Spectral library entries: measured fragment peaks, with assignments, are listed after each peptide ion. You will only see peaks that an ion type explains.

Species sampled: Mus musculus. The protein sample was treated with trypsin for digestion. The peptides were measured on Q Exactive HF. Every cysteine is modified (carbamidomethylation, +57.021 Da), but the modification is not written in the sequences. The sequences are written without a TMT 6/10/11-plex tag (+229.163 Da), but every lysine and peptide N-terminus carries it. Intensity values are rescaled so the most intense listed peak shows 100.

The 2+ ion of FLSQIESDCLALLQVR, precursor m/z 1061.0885
101.0716[6] <imm Q>,
112.0876[3] <imm R-17>,
120.0813[6] <imm F>,
133.0435[5] <imm C(cam)>,
158.0929[8] <y1-17>,
175.1193[25] <y1>,
183.1130[3] <int. LS-18>,
185.1284[3] <int. LA>,
201.1240[2] <int. LS>,
216.0984[5] <int. SQ>,
230.1707[100] <whole tag>,
242.1506[6] <int. QI>,
243.1359[3] <int. IE>,
246.1274[2] <int. CL-28>,
257.1615[6] <y2-17>,
274.1228[3] <int. CL>,
274.1879[4] <y2>,
298.2132[2] <int. LAL>,
329.1819[3] <int. LSQ>,
345.1596[8] <int. CLA>,
349.2442[30] <a1>,
355.2344[2] <int. LLQ>,
363.0979[4] <int. SDC>,
377.2393[64] <b1>,
385.2191[3] <y3-17>,
402.2467[5] <y3>,
460.1866[2] <int. DCLA>,
462.3289[9] <a2>,
490.3242[28] <b2>,
515.3321[7] <y4>,
549.3615[5] <a3>,
559.3447[5] <b3-18>,
577.3563[19] <b3>,
628.4168[6] <y5>,
677.4203[10] <a4>,
687.4047[8] <b4-18>,
699.4539[7] <y6>,
705.4150[34] <b4>,
790.5016[3] <a5>,
812.5374[4] <y7>,
818.5002[19] <b5>,
947.5421[16] <b6>,
955.5444[2] <y8-17>,
972.5689[40] <y8>,
1034.5758[3] <b7>,
1052.5757[3] <p-17^2>,
1087.5930[4] <y9>,
1149.6011[14] <b8>,
1174.6293[16] <y10>,
1281.6382[3] <a9>,
1285.6644[3] <y11-18>,
1303.6714[13] <y11>,
1309.6332[8] <b9>,
1416.7594[8] <y12>,
1422.7166[4] <b10>,
1493.7615[4] <b11>,
1527.7922[3] <y13-17>,
1544.8093[2] <y13>,
1631.8470[11] <y14>,
1744.9353[6] <y15>
Reliability: 99%

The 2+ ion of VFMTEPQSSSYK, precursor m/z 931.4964
101.0715[2] <imm Q>,
102.0556[1] <imm E>,
120.0812[5] <imm F>,
136.0760[5] <imm Y>,
198.1241[1] <int. PQ-28>,
213.0873[1] <int. TE-18>,
226.1189[8] <int. PQ>,
230.1706[100] <whole tag>,
231.0978[1] <int. TE>,
251.1215[2] <int. FM-28>,
279.1165[2] <int. FM>,
295.1404[1] <int. PQS-18>,
301.2441[30] <a1>,
313.1512[4] <int. PQS>,
329.2389[37] <b1>,
362.1540[1] <int. FMT-18>,
376.2764[24] <y1>,
380.1644[1] <int. FMT>,
400.1827[1] <int. PQSS>,
448.3133[6] <a2>,
476.3080[29] <b2>,
539.3408[8] <y2>,
579.3532[5] <a3>,
607.3489[17] <b3>,
626.3725[9] <y3>,
680.4012[5] <a4>,
690.3851[4] <b4-18>,
695.3951[1] <y4-18>,
708.3968[13] <b4>,
713.4048[8] <y4>,
782.4269[2] <y5-18>,
800.4373[10] <y5>,
809.4443[7] <a5>,
819.4296[3] <b5-18>,
837.4401[15] <b5>,
911.4682[2] <y6-17>,
928.4969[2] <y6>,
1007.5357[2] <y7-18>,
1025.5496[23] <y7>,
1062.5511[1] <b7>,
1136.5784[1] <y8-18>,
1154.5865[2] <y8>,
1255.6396[2] <y9>,
1386.6753[1] <y10>,
1387.6890[1] <y10+i>,
1533.7504[1] <y11>
Reliability: 99%